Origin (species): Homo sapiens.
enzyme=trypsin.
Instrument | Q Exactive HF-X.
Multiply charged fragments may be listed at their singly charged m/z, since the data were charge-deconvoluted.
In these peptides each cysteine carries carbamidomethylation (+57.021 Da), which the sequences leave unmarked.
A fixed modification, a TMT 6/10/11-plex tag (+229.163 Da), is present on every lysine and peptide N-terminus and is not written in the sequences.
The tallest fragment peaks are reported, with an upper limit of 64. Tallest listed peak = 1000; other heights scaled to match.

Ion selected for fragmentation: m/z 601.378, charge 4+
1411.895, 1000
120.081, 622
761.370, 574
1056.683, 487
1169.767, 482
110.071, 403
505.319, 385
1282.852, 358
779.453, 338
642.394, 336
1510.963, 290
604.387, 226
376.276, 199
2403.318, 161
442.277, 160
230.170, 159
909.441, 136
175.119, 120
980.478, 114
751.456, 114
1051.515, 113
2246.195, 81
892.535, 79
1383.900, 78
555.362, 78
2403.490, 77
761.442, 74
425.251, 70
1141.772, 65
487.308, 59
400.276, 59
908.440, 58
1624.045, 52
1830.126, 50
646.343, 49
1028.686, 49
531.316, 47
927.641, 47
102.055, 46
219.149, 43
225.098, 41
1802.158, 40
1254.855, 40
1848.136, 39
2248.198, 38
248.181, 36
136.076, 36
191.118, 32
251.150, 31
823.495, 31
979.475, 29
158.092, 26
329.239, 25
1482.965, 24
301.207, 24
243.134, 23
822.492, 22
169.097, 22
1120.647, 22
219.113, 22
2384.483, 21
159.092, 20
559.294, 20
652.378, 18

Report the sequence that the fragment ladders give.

Precursor at m/z 601.378 and 4+, hence neutral mass 2401.483 Da.

In the y series, reading runs from the C-terminus and begins at water plus a proton (19.018):
y1 175.119: +156.101 = R
y(n) 442.277: +267.158 = a stretch of undetermined residues
y(n) 555.362: +113.085 = L/I
y(n) 642.394: +87.032 = S
y(n) 779.453: +137.059 = H
y(n) 892.535: +113.082 = L/I
y(n) 1120.647: +228.112 = a gap that could be D + L/I, or E + V, or M + P
Last y ion to MH+: 1281.84 = a stretch of undetermined residues

Reading from the N-terminal end, the b series starts at a proton (1.007):
b1 329.239: +328.232 = V with the terminal +229.16
b(n) 927.641: +598.402 = a stretch of undetermined residues
b(n) 1056.683: +129.042 = E
b(n) 1169.767: +113.084 = L/I
b(n) 1282.852: +113.085 = L/I
b(n) 1411.895: +129.043 = E
b(n) 1510.963: +99.068 = V
b(n) 1624.045: +113.082 = L/I
b(n) 1848.136: +224.091 = a gap that could be H + S

From these steps alone: V<598.402>ELLEVLHSL<267.158>R. Leu and Ile weigh the same, so both are written L.

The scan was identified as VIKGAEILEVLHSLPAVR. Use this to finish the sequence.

598.402 Da is IK[+229.1629]GA, whose residues add up to 598.401.
267.158 Da is PAV, whose residues add up to 267.158.
The whole peptide comes to 2401.483 Da, against 2401.483 measured.

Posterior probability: 99%
Peak labels: [(102.055, "immonium E"), (110.071, "immonium H"), (158.092, "y1-17"), (169.097, "int(PA)"), (175.119, "y1"), (225.098, "int(HS)"), (230.170, "tag ion"), (243.134, "int(EI)"), (251.150, "int(LH)"), (329.239, "b1"), (425.251, "y4-17"), (442.277, "y4"), (555.362, "y5"), (642.394, "y6"), (761.442, "y7-18"), (779.453, "y7"), (892.535, "y8"), (927.641, "b5"), (1028.686, "a6"), (1056.683, "b6"), (1120.647, "y10"), (1141.772, "a7"), (1169.767, "b7"), (1254.855, "a8"), (1282.852, "b8"), (1383.900, "a9"), (1411.895, "b9"), (1482.965, "a10"), (1510.963, "b10"), (1624.045, "b11"), (1830.126, "b13-18"), (1848.136, "b13")]